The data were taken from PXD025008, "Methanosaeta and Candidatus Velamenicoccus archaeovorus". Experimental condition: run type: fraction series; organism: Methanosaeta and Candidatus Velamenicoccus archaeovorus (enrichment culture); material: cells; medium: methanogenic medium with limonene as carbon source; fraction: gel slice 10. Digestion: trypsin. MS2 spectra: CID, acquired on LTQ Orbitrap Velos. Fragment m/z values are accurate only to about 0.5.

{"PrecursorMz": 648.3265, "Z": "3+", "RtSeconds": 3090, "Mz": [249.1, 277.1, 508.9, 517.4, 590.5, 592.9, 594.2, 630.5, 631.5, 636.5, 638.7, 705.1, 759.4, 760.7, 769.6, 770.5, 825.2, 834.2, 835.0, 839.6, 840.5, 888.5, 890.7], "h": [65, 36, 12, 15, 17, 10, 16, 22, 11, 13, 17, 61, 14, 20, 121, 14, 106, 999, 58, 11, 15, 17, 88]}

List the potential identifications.
  YLEETQYKEEIDALAK (confident)

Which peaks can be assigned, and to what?
- 630.5: y6
- 888.5: y8
- 769.6: y13++
- 834.2: y14++
- 890.7: y15++
- 277.1: b2
- 760.7: y13-H2O++
- 825.2: y14-H2O++
- 249.1: a2
- 631.5: y6 iso1

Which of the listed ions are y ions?
y6, y8, y13, y14 and y15.

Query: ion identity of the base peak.
The peak at m/z 834.2 is y14++: the last 14 residues (EETQYKEEIDALAK), charge 2+.